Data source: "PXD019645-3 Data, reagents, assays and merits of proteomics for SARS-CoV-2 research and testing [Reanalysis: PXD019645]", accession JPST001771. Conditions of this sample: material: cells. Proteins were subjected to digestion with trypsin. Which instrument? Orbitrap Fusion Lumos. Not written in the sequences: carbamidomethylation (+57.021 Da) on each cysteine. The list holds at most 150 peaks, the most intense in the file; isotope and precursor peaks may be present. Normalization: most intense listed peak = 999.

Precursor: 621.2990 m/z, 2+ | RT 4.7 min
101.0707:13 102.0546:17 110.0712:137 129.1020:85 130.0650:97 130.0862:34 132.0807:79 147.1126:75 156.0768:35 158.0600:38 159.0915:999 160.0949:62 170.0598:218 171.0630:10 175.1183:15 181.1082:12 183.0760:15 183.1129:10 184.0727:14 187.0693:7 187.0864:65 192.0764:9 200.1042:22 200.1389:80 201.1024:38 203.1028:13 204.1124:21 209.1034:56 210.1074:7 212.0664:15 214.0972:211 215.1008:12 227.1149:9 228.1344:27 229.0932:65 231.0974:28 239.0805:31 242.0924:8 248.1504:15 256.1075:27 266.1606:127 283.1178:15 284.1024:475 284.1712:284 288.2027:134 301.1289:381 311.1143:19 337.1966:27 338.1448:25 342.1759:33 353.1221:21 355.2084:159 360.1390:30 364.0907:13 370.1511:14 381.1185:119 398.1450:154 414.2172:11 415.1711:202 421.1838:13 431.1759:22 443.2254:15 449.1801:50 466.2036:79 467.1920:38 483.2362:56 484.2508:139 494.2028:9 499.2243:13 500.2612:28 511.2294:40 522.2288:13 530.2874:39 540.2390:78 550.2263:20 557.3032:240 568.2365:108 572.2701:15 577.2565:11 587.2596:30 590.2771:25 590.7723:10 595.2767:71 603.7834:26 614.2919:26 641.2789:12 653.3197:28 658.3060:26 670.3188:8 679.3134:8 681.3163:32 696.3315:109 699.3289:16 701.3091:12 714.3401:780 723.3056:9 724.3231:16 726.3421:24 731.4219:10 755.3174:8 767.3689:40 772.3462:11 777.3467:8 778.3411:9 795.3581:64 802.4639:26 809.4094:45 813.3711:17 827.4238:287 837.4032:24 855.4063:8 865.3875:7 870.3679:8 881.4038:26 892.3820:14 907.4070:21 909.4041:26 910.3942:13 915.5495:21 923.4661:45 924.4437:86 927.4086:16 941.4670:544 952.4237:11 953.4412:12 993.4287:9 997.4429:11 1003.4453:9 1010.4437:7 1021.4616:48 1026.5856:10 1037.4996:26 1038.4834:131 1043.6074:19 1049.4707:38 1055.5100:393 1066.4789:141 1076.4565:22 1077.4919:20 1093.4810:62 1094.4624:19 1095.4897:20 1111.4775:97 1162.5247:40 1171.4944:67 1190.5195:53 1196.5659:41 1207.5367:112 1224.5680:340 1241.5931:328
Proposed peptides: {"WNNITEEAHK": "99%"}
Theoretical neutral mass: 1240.5836 Da | Matched intensity: 62% | Backbone bonds with an ion: 8 of 9 | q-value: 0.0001 | Order not fixed by the main ion series: T5-E6
Ion assignments: [(102.0546, "imm(E)"), (110.0712, "imm(H)"), (129.1020, "y1-H2O"), (130.0862, "y1-NH3"), (147.1126, "y1"), (159.0915, "imm(W)"), (160.0949, "imm(W) M+1"), (181.1082, "AH-CO internal"), (200.1389, "NI-CO internal"), (203.1028, "TE-CO internal"), (209.1034, "AH internal"), (210.1074, "AH internal M+1"), (228.1344, "NI internal"), (229.0932, "NN internal"), (231.0974, "TE internal"), (266.1606, "y2-H2O"), (283.1178, "b2-H2O"), (284.1024, "b2-NH3"), (284.1712, "y2"), (301.1289, "b2"), (337.1966, "y3-H2O"), (338.1448, "EAH internal"), (342.1759, "NNI internal"), (355.2084, "y3"), (360.1390, "TEE internal"), (398.1450, "b3-NH3"), (414.2172, "y7^2"), (415.1711, "b3"), (431.1759, "TEEA internal"), (443.2254, "NNIT internal"), (484.2508, "y4"), (511.2294, "b4-NH3"), (595.2767, "y5-H2O"), (696.3315, "y6-H2O"), (714.3401, "y6"), (809.4094, "y7-H2O"), (827.4238, "y7"), (870.3679, "b7-NH3"), (924.4437, "y8-NH3"), (941.4670, "y8"), (1037.4996, "y9-H2O"), (1038.4834, "y9-NH3"), (1055.5100, "y9"), (1095.4897, "b9"), (1241.5931, "parent")]